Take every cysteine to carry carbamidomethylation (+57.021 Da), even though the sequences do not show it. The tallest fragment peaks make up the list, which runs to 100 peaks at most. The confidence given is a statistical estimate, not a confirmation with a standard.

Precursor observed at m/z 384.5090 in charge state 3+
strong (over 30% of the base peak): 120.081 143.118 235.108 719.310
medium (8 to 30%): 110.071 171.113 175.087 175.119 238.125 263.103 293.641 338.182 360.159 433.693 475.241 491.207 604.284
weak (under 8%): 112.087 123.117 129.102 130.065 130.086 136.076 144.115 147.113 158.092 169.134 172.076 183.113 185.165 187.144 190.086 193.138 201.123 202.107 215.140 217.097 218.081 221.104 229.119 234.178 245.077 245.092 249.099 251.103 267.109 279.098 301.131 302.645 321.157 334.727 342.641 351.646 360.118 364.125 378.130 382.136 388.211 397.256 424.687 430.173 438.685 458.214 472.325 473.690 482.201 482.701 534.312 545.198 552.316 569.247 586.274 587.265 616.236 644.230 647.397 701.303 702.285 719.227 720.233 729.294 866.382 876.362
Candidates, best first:
  GLDFDEHYR: 99%
Chemical formula: C51H70N14O17
Precursor mass error: +0.7 ppm
Share of listed intensity explained: 85%
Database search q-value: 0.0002
Peptide ends: one end was not made by the enzyme
Residues the ladder does not order: G1-L2
Assigned peaks: 175.119: y1, 338.182: y2, 475.241: y3, 238.125: y3++, 604.284: y4, 302.645: y4++, 719.310: y5, 360.159: y5++, 866.382: y6, 433.693: y6++, 491.207: y7++, 171.113: b2, 158.092: y1-NH3, 321.157: y2-NH3, 458.214: y3-NH3, 586.274: y4-H2O, 293.641: y4-H2O++, 701.303: y5-H2O, 702.285: y5-NH3, 351.646: y5-NH3++, 424.687: y6-H2O++, 482.201: y7-H2O++, 143.118: a2, 201.123: int LD-CO, 229.119: int LD, 235.108: int DF-CO, 245.077: int DE, 249.099: int EH-H2O, 263.103: int DF, 267.109: int EH, 301.131: int HY, 364.125: int DEH-H2O, 378.130: int DFD, 382.136: int DEH, 430.173: int EHY, 545.198: int DEHY, 110.071: imm H, 112.087: imm R-NH3, 120.081: imm F, 136.076: imm Y

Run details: For digestion, trypsin was used. Note that the data were acquired on Orbitrap Exploris 480 with HCD fragmentation.